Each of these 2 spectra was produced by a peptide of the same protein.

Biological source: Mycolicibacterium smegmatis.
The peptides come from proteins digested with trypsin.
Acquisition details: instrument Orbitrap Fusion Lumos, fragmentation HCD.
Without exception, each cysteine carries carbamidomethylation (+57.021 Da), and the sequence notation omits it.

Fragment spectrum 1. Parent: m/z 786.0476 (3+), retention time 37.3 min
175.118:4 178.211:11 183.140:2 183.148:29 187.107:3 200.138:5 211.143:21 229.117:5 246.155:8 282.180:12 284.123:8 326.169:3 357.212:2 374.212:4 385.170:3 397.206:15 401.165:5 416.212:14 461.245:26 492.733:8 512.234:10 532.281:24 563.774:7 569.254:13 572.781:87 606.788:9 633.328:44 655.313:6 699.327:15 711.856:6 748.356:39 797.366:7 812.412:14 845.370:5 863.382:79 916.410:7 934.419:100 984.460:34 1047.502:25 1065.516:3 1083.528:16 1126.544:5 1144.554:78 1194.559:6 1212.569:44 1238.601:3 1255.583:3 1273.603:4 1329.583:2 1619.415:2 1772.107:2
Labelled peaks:
mz,ion
175.118,y1
183.148,internal PL-CO
200.138,b2
211.143,internal PL
229.117,internal DL
246.155,y2
282.180,internal PLA
284.123,internal DPA
326.169,internal VEP
374.212,y3
385.170,internal TDPA
397.206,internal PADL
401.165,internal DLGD
416.212,b4
461.245,y4
492.733,b10(2+)
512.234,internal PLADD
532.281,y5
563.774,y11-H2O(2+)
569.254,internal PADLGD
572.781,y11(2+)
606.788,b12(2+)
633.328,y6
655.313,b13(2+)
699.327,b7
711.856,b14(2+)
748.356,y7
812.412,b8
845.370,y8-H2O
863.382,y8
916.410,y9-H2O
934.419,y9
984.460,b10
1047.502,y10
1065.516,b11-H2O
1083.528,b11
1126.544,y11-H2O
1144.554,y11
1194.559,b12-H2O
1212.569,b12
1255.583,y12-H2O
1273.603,y12
First choice: AKTDPADLGDVEPLADDTASQAR
Confidence: 99%

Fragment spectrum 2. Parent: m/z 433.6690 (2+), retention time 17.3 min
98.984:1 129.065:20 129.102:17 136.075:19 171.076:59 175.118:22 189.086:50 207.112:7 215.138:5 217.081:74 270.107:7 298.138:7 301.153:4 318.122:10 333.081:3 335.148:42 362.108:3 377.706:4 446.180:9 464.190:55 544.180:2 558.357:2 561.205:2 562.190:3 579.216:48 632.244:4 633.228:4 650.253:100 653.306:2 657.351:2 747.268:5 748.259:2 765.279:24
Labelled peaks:
mz,ion
175.118,y1
189.086,a2
217.081,b2
270.107,b3-H2O
318.122,y2-NH3
335.148,y2
446.180,y3-H2O
464.190,y3
561.205,y4-H2O
562.190,y4-NH3
579.216,y4
632.244,y5-H2O
633.228,y5-NH3
650.253,y5
747.268,y6-H2O
748.259,y6-NH3
765.279,y6
First choice: TDADECR
Confidence: 99%

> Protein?
Uncharacterized protein (MSMEI_5730, I7GFU6).

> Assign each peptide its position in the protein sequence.
AKTDPADLGDVEPLADDTASQAR (3-25), TDADECR (33-39).

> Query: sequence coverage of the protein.
Of 54 residues, they cover 30 (56%).